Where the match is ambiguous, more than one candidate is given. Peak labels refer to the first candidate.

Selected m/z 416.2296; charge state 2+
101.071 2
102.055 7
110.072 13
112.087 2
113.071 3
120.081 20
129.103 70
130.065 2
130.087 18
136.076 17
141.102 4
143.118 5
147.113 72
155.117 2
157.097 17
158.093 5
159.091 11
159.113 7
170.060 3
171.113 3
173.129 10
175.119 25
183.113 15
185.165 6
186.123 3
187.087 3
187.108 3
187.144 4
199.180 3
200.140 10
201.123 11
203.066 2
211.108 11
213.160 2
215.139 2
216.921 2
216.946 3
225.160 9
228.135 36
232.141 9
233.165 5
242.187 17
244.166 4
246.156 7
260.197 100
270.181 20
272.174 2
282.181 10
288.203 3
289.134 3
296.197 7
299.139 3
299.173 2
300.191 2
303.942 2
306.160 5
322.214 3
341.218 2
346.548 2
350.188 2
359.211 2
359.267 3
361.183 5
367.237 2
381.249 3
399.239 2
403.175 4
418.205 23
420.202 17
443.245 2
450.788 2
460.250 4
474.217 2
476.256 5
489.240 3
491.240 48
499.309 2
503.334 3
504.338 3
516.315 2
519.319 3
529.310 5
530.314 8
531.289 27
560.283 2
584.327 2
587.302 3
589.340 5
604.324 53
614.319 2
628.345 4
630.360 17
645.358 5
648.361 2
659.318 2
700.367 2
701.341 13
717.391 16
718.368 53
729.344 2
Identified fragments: y1 175.119, y2 306.160, y3 420.202, y4 491.240, y5 604.324, y6 718.368, b2 228.135, b3 341.218, y1-17 158.093, y2-17 289.134, y3-17 403.175, y4-17 474.217, y5-17 587.302, y6-17 701.341, b2-17 211.108, a2 200.140, internal NIA 299.173, imm. R-17 112.087
Candidates:
1) INIANMR (confidence 99%)
Precursor mass error: +1.7 ppm; Backbone bonds with an ion: 6 of 6; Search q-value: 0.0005; Species: Mus musculus; Neutral mass: 830.445 Da

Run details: The sample originates from Mus musculus. The sample: genotype: wild type; health: healthy. Enzyme: trypsin. MS/MS on Q Exactive HF-X, fragmentation by HCD.